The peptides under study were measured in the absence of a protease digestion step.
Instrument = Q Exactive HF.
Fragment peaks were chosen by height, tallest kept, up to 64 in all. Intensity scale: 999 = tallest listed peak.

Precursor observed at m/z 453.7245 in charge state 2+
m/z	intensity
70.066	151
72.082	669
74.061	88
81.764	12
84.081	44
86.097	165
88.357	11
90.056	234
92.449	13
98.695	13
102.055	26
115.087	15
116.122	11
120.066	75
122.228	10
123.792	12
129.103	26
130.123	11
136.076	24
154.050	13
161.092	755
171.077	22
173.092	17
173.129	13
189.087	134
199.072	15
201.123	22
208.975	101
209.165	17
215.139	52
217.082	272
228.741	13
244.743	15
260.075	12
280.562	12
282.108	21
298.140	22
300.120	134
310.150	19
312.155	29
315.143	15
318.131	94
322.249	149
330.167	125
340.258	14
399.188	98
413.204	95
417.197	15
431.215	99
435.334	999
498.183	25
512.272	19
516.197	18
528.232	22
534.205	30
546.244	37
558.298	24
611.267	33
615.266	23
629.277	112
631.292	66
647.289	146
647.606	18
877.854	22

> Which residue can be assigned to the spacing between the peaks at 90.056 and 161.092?
Gap of 71.036 observed, consistent with residue mass 71.037 for alanine (A).

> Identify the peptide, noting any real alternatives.
SEITDTVAA
Match confidence: secure

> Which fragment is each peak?
72.082: V immonium, 74.061: T immonium, 86.097: L/I immonium, 90.056: y1, 102.055: E immonium, 161.092: y2, 173.129: internal TV-CO, 189.087: a2, 199.072: b2-H2O, 201.123: internal TV, 215.139: internal IT, 217.082: b2, 300.120: internal TDT-H2O, 312.155: b3-H2O, 318.131: internal TDT, 330.167: b3, 413.204: b4-H2O, 417.197: internal TDTV, 431.215: b4, 528.232: b5-H2O, 546.244: b5, 629.277: b6-H2O, 647.289: b6

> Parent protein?
Serine/threonine-protein kinase WNK1 (WNK1, Q9H4A3), residues 1276 to 1284.

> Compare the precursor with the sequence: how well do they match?
The calculated value is m/z 453.7244, and the resulting error is +0.3 ppm.